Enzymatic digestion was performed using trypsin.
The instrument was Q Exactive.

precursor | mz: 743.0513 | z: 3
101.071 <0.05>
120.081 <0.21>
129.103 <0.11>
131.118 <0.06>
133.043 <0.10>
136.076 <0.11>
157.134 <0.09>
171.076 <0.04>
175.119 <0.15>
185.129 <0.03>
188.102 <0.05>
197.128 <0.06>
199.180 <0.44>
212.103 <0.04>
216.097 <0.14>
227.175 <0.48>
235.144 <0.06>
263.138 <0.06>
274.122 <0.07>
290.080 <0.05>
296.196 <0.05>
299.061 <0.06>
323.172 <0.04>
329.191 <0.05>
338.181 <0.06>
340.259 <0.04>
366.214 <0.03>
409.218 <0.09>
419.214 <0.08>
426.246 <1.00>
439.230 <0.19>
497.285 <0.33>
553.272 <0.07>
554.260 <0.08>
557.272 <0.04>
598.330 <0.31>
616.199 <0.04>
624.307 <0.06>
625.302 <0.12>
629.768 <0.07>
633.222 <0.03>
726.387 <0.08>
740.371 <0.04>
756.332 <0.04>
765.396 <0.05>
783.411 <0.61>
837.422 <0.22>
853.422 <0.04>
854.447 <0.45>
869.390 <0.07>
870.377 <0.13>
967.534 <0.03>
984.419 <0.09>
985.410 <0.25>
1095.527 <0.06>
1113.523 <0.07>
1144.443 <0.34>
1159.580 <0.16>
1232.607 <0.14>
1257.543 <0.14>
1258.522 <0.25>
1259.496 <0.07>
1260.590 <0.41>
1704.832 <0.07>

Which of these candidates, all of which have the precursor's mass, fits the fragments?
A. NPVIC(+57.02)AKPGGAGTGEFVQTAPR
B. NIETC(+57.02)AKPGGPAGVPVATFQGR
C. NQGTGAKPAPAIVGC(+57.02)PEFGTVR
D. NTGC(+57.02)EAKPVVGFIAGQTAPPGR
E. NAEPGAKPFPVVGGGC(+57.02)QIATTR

D, that is, NTGC(+57.02)EAKPVVGFIAGQTAPPGR. In terms of matched b and y ions, the counts are 3 for A, 1 for B, 1 for C, 14 for D and 2 for E.

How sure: 99%
What each peak is:
imm. Q	101.071
imm. F	120.081
imm. C(cam)	133.043
internal-IA-CO	157.134
y1	175.119
internal-IA	185.129
a2	188.102
internal-PV	197.128
b2	216.097
internal-C(+57.02)E	290.080
internal-PVV	296.196
internal-APPG	323.172
y3	329.191
y4-NH3	409.218
y9-NH3²⁺	419.214
y4	426.246
y5	497.285
b11²⁺	557.272
y6	598.330
b6-NH3	616.199
b6	633.222
y7	726.387
y8-H2O	765.396
y8	783.411
y9-NH3	837.422
y9	854.447
y10	967.534
b11-H2O	1095.527
b11	1113.523
a12	1232.607
b12	1260.590
Likely co-fragmented peptide: ILLC(+57.02)DNMANTYR/2 at m/z 742.35, with b2 227.175, y2 338.181, b3 340.259, y3 439.230, y4 553.272, y5 624.307, y7 869.390, y8 984.419, y9 1144.443